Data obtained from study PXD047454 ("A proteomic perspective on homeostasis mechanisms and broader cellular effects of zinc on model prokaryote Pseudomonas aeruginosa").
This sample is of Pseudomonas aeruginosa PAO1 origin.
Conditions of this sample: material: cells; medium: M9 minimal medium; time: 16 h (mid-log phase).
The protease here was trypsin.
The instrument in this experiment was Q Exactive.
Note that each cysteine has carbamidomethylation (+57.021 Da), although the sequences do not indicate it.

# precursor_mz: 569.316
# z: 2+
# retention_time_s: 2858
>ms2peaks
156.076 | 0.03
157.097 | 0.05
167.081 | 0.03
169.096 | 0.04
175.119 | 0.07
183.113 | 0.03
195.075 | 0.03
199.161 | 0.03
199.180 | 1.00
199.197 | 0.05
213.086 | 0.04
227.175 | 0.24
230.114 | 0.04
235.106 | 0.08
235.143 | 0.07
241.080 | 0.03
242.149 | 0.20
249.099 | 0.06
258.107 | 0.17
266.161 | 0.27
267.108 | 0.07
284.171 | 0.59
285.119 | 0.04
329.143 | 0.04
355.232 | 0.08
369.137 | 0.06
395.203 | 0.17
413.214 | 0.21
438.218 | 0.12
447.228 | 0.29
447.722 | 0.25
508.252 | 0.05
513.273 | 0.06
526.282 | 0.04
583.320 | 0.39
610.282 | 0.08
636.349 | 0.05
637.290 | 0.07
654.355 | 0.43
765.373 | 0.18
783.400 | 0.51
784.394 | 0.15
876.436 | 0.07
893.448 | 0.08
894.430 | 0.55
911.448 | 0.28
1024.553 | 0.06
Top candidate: LLQEAGIEHK
Conf.: 99%
Modifications: none
Chemical formula: C50H84N14O16
Explained intensity: 80%
Bond coverage: 7 of 9
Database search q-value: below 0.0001
From protein: Protein translocase subunit SecA (secA, Q9LCT3)
Position in protein: 468-477
Organism: Pseudomonas aeruginosa
Precursor neutral mass: 1136.617 Da
Assigned peaks: a2 (199.180) | b2 (227.175) | int(QE-28) (230.114) | int(LQ) (242.149) | int(EH-18) (249.099) | int(QE) (258.107) | y2-18 (266.161) | int(EH) (267.108) | y2 (284.171) | int(QEA) (329.143) | b3 (355.232) | y3-18 (395.203) | y3 (413.214) | y8-18^2+ (447.228) | y8-17^2+ (447.722) | y5 (583.320) | y6-18 (636.349) | y6 (654.355) | y7 (783.400) | y8-18 (893.448) | y8-17 (894.430) | y8 (911.448) | y9 (1024.553)